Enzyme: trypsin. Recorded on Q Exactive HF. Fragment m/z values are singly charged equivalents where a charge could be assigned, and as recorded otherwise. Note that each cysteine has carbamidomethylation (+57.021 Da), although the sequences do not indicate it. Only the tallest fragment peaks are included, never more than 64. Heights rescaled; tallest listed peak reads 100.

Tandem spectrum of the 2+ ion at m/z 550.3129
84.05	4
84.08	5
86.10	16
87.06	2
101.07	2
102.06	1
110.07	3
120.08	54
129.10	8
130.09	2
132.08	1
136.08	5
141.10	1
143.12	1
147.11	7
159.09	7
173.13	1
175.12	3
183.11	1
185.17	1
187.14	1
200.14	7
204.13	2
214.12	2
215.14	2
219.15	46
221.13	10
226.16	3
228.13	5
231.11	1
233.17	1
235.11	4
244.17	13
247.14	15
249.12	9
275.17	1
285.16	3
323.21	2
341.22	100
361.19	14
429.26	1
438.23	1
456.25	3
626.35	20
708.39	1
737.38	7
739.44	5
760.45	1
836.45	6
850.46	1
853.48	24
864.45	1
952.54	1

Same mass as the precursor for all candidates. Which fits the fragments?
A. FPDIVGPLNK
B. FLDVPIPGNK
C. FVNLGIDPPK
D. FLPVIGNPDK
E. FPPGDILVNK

Selected: C, FVNLGIDPPK. Per candidate, the matched b and y ions number 2 for A, 2 for B, 10 for C, 2 for D and 2 for E.

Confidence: confident
Annotation:
ion	m/z
Imm-K-NH3	84.08
Imm-L/I	86.10
Imm-N	87.06
Imm-F	120.08
y1-H2O	129.10
y1-NH3	130.09
y1	147.11
internal-NL-CO	200.14
internal-VN	214.12
a2	219.15
y2-H2O	226.16
internal-NL	228.13
y2	244.17
b2	247.14
internal-NLG	285.16
y3-H2O	323.21
y3	341.22
b3	361.19
y4-H2O	438.23
y4	456.25
y6	626.35
y7	739.44
y8-NH3	836.45
y8	853.48
y9	952.54